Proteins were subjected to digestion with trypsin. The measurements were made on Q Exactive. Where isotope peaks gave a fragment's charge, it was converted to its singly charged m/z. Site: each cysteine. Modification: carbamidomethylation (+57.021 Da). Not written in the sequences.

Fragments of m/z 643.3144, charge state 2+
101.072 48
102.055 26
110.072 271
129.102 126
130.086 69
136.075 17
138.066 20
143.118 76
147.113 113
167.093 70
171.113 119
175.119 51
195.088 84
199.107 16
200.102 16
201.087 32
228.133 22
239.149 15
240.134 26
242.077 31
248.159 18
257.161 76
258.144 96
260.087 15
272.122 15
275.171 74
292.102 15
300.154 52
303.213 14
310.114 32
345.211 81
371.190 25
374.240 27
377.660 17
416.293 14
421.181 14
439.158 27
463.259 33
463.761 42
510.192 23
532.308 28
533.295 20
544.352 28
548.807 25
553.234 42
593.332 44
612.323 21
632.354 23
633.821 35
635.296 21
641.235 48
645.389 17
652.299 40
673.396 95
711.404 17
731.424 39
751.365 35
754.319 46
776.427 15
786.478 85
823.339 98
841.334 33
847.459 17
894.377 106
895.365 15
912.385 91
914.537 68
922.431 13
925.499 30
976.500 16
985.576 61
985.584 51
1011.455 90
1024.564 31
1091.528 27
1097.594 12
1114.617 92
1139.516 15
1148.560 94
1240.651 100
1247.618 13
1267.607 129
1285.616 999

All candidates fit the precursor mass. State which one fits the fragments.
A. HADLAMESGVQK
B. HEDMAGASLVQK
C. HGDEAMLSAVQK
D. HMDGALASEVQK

C, i.e. HGDEAMLSAVQK.

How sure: 99%
Interpreted peaks:
m/z 1285.62: precursor
m/z 110.07: imm. H
m/z 129.10: y1-H2O
m/z 147.11: y1
m/z 894.38: b9-H2O
m/z 823.34: b8-H2O
m/z 258.14: y2-NH3
m/z 1148.56: y11
m/z 912.39: b9
m/z 1011.46: b10
m/z 195.09: b2
m/z 257.16: y2-H2O
m/z 275.17: y2
m/z 167.09: a2
m/z 130.09: y1-NH3
m/z 641.24: b6
m/z 101.07: imm. Q
m/z 754.32: b7
m/z 310.11: b3
m/z 532.31: y5
m/z 374.24: y3
m/z 1091.53: y10
m/z 439.16: b4
m/z 102.06: imm. E
m/z 510.19: b5
m/z 645.39: y6
m/z 847.46: y8
m/z 377.66: b7²⁺
m/z 976.50: y9
m/z 776.43: y7
m/z 1139.52: b11
m/z 292.10: b3-H2O
m/z 421.18: b8²⁺